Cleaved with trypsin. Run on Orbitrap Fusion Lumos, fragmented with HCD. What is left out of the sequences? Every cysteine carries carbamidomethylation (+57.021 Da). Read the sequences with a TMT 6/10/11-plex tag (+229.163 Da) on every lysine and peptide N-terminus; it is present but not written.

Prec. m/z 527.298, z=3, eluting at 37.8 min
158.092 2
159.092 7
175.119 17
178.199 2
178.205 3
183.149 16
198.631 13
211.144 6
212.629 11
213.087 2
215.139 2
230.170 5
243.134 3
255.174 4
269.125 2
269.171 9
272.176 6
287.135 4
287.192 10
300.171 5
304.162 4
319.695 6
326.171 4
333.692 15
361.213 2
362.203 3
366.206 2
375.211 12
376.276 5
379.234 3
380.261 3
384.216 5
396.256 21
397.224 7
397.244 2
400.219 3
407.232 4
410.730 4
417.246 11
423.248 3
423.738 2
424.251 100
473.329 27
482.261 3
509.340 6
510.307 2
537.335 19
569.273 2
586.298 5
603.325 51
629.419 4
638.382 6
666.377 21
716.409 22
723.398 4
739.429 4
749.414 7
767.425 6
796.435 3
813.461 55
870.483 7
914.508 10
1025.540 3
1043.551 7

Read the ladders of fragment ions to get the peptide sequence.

Since the precursor at m/z 527.298 has charge 3+, its neutral mass is 1578.872 Da.

Reading the y ions from the C-terminus, with water plus a proton (19.018) as the start:
y1 175.119: +156.101 = R
y2 304.162: +129.043 = E
y3 417.246: +113.084 = L/I
y4 603.325: +186.079 = W
y5 716.409: +113.084 = L/I
y6 813.461: +97.052 = P
y7 914.508: +101.047 = T
y8 1043.551: +129.043 = E
What is left from the last y ion to MH+: 536.33 = unidentified residues

b-ion series, N-terminus onward, starting at 1.007 (a proton):
b1 287.192: +286.185 = G with the terminal +229.16
b2 424.251: +137.059 = H
b3 537.335: +113.084 = L/I
b4 666.377: +129.042 = E
b5 767.425: +101.048 = T

Peptide: GHLETPIWIER | calculated mass: 1578.872 Da. The ladders do not distinguish L from I.

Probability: 99%
Peak labels: 158.092 [y1-NH3]; 159.092 [immonium W]; 175.119 [y1]; 183.149 [PI-CO internal]; 211.144 [PI internal]; 212.629 [b2++]; 215.139 [LE-CO internal]; 230.170 [whole tag]; 243.134 [LE internal]; 269.171 [b3++]; 272.176 [IW-CO internal]; 287.135 [y2-NH3]; 287.192 [b1]; 300.171 [IW internal]; 304.162 [y2]; 333.692 [b4++]; 375.211 [b5-H2O++]; 384.216 [b5++]; 396.256 [a2]; 397.224 [PIW internal]; 400.219 [y3-NH3]; 407.232 [y6++]; 417.246 [y3]; 423.738 [b6-H2O++]; 424.251 [b2]; 509.340 [a3]; 510.307 [PIWI internal]; 537.335 [b3]; 586.298 [y4-NH3]; 603.325 [y4]; 638.382 [a4]; 666.377 [b4]; 716.409 [y5]; 739.429 [a5]; 749.414 [b5-H2O]; 767.425 [b5]; 796.435 [y6-NH3]; 813.461 [y6]; 914.508 [y7]; 1025.540 [y8-H2O]; 1043.551 [y8]